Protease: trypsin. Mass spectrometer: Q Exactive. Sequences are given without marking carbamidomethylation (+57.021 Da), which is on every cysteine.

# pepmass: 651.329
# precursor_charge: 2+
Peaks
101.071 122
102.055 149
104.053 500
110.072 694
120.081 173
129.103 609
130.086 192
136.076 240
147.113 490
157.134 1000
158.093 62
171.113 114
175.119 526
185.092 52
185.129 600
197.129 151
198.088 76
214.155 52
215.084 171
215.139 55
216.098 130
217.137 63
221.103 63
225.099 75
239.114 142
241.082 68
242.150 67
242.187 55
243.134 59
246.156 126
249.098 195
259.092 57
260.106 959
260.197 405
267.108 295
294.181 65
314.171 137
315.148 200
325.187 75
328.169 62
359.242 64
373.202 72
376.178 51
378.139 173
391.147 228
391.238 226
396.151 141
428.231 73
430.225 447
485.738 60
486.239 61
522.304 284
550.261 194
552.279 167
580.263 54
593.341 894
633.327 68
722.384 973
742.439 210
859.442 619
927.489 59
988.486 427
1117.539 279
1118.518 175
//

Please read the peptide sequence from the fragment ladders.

With a charge of 2+, the precursor at m/z 651.329 amounts to 1300.643 Da as a neutral molecule.

Starting from water plus a proton (19.018), the y series reads from the C-terminus:
y1 175.119: +156.101 = R
y2 246.156: +71.037 = A
y3 359.242: +113.086 = L/I
y4 522.304: +163.062 = Y
y5 593.341: +71.037 = A
y6 722.384: +129.043 = E
y7 859.442: +137.058 = H
y8 988.486: +129.044 = E
The last y ion falls 313.16 short of MH+, which corresponds to residues left unassigned

In the b series, reading runs from the N-terminus and begins at a proton (1.007):
b2 185.129: +184.122 = a gap that could be A + L/I
b3 314.171: +129.042 = E

Putting the steps together: [184.122 Da]EEHEAYLAR. This is not a full sequence. Any L could be I.

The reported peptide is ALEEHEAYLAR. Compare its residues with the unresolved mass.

184.122 Da is AL, whose residues add up to 184.121.
Peptide mass: 1300.641 Da (calculated).

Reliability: 0.99
Matched peaks:
| m/z | ion |
|---|---|
| 102.055 | imm E |
| 110.072 | imm H |
| 136.076 | imm Y |
| 157.134 | a2 |
| 158.093 | y1-NH3 |
| 175.119 | y1 |
| 185.129 | b2 |
| 215.139 | internal-LE-CO |
| 239.114 | internal-EH-CO |
| 241.082 | internal-EE-H2O |
| 243.134 | internal-LE |
| 246.156 | y2 |
| 249.098 | internal-EH-H2O |
| 259.092 | internal-EE |
| 267.108 | internal-EH |
| 314.171 | b3 |
| 359.242 | y3 |
| 378.139 | internal-EEH-H2O |
| 396.151 | internal-EEH |
| 430.225 | y7^2+ |
| 485.738 | y8-H2O^2+ |
| 486.239 | y8-H2O^2+ iso1 |
| 522.304 | y4 |
| 550.261 | y9-H2O^2+ |
| 593.341 | y5 |
| 722.384 | y6 |
| 859.442 | y7 |
| 988.486 | y8 |